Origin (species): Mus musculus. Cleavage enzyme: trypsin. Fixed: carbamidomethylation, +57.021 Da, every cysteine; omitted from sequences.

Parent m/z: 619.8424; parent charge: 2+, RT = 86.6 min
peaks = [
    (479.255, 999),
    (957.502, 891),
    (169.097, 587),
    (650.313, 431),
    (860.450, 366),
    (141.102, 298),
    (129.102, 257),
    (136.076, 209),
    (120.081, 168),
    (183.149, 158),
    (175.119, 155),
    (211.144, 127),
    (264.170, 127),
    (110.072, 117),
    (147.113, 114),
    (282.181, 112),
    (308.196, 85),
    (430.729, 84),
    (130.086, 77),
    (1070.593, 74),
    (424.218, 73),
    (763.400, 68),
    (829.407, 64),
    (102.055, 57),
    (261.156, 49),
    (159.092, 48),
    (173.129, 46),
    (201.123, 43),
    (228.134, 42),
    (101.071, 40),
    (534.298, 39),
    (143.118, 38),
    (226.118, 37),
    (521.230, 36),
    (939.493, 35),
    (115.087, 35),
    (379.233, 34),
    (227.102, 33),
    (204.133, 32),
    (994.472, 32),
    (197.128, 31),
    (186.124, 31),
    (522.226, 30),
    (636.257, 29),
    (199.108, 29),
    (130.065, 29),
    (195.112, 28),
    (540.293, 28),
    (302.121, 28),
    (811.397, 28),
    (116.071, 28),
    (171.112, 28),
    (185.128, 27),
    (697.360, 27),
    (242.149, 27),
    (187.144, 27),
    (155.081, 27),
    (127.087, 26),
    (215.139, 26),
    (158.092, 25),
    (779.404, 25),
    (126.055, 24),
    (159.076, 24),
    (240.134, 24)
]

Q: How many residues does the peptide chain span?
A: Residues: 12.

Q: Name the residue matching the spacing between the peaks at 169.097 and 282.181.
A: Here the gap is 113.084, a match for leucine or isoleucine (L/I) with its residue mass of 113.084.

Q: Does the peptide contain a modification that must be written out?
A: No, none to report.

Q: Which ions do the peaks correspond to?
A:
102.06,imm. E
129.10,y1-18
130.09,y1-17
136.08,imm. Y
141.10,a2
147.11,y1
169.10,b2
183.15,PL-28 internal
186.12,y2-18
195.11,PP internal
199.11,PE-28 internal
204.13,y2
211.14,PL internal
227.10,PE internal
261.16,y3
264.17,b3-18
282.18,b3
308.20,PLP internal
379.23,b4
424.22,y4
430.73,y8(2+)
479.26,y9(2+)
650.31,y6
763.40,y7
860.45,y8
939.49,y9-18
957.50,y9
1070.59,y10

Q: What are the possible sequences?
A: APLPPLPEYGGK
ID confidence: 99%

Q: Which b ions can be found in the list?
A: b2, b3 and b4.